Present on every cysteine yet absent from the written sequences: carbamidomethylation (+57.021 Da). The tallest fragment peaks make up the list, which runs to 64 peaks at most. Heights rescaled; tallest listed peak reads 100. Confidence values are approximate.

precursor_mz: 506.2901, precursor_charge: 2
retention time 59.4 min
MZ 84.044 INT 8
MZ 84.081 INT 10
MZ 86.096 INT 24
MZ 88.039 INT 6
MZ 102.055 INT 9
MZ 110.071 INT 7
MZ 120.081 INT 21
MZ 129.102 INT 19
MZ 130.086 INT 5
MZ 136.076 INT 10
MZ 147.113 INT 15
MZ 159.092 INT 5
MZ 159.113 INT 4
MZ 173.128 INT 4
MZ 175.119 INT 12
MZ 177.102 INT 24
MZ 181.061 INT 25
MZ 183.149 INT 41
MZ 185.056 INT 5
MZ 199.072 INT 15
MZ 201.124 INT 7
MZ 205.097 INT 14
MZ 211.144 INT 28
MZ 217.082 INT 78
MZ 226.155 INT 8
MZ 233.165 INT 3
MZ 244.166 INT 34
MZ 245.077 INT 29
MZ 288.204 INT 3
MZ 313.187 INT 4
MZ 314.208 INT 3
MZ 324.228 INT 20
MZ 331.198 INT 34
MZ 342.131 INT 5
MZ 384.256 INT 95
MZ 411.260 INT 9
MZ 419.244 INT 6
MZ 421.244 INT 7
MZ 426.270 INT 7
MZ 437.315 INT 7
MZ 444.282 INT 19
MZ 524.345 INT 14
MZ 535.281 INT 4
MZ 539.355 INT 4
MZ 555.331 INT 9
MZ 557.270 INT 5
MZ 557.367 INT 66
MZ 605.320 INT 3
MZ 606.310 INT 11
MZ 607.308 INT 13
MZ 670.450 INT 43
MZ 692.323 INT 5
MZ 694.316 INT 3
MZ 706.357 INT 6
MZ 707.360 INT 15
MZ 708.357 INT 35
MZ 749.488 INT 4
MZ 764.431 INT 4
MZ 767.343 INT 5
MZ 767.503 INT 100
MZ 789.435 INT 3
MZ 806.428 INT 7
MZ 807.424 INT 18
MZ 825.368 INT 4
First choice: DEPLLLSPK, 99%
Mods: none
Chemical formula: C46H78N10O15
Monoisotopic mass: 1010.5648 Da
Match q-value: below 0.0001
From protein: Transmembrane protein (TGME49_305270, S8GG18)
Location: 667-675
Species: Toxoplasma gondii
Neutral mass: 1010.566 Da
Annotation: 84.044 (immonium E-H2O); 84.081 (immonium K-NH3); 86.096 (immonium L/I); 88.039 (a(1)); 102.055 (immonium E); 129.102 (y(1)-H2O); 130.086 (y(1)-NH3); 147.113 (y(1)); 173.128 (int(LS-CO)); 183.149 (int(PL-CO)); 201.124 (int(LS)); 211.144 (int(PL)); 217.082 (a(2)); 226.155 (y(2)-H2O); 244.166 (y(2)); 245.077 (b(2)); 313.187 (y(3)-H2O); 314.208 (int(LLS)); 324.228 (int(PLL)); 331.198 (y(3)); 342.131 (b(3)); 384.256 (y(7)++); 411.260 (int(LLSP)); 426.270 (y(4)-H2O); 437.315 (int(PLLL)); 444.282 (y(4)); 524.345 (int(PLLLS)); 539.355 (y(5)-H2O); 557.367 (y(5)); 670.450 (y(6)); 749.488 (y(7)-H2O); 767.503 (y(7))

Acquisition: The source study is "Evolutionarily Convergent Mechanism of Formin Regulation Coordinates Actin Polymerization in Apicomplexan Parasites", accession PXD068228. Sample origin: Toxoplasma gondii ME49. Sample details: strain: ME49; extract: in-gel tryptic digest. The proteins had been digested by trypsin. Instrument for these spectra: Orbitrap Eclipse.